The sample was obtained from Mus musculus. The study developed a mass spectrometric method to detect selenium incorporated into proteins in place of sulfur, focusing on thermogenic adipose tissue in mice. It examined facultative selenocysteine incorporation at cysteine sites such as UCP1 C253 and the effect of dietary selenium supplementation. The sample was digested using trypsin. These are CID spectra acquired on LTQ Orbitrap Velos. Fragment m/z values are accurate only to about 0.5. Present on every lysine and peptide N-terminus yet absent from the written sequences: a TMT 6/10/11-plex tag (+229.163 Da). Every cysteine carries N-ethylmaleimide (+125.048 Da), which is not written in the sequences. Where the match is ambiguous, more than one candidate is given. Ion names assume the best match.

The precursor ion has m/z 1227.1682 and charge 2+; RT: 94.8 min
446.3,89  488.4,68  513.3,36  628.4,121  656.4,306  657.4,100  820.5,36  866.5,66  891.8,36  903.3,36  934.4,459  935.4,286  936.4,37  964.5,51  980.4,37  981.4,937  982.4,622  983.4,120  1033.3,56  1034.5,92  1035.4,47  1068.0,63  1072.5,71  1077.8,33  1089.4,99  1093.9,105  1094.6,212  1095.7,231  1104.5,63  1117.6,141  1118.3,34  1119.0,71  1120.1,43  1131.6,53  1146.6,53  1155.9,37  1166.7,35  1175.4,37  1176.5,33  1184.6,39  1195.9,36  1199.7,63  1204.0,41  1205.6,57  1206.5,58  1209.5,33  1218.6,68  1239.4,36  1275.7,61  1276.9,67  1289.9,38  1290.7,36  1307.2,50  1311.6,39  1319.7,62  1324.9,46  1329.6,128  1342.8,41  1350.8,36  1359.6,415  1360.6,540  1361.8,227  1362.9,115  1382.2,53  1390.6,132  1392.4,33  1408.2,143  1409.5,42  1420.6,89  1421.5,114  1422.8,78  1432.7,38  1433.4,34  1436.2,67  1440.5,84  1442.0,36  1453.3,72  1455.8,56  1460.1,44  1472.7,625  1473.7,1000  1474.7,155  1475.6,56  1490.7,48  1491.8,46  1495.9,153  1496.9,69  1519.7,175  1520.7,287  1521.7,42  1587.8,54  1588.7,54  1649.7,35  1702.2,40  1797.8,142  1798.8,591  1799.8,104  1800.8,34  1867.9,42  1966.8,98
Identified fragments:
y8+: 934.4
y9+ +V: 1033.3
y10+ +A: 1104.5
y11+ +A: 1175.4
y13+ +PS: 1359.6
y14+ +I: 1472.7
y15+ +D: 1587.8
y17+ +PI: 1797.8
b2+ +ES: 446.3
b4+ +PI: 656.4
b6+ +PI: 866.5
b7+ +D: 981.4
b8+ +I: 1094.6
b12+: 1420.6
b13+ +V: 1519.7
y14-NH3+: 1455.8
a4+: 628.4
b4+ 13C: 657.4
y8+ 13C: 935.4
b7+ 13C: 982.4
y11+ 13C: 1176.5
y15+ 13C: 1588.7
Rank 1: ESPIPIDIPSAAVPSYVPESR
Confidence: confident
Modifications: only the fixed ones; Molecular formula: C108[13C]4H178N25[15N]O35; Calculated mass: 2452.3052 Da; Precursor error: +6.8 ppm; Share of listed intensity explained: 40%; From protein: Roquin-1 (Rc3h1, Q4VGL6); Protein positions: 688-708; Protein's organism: Mus musculus; Measured neutral mass: 2452.322 Da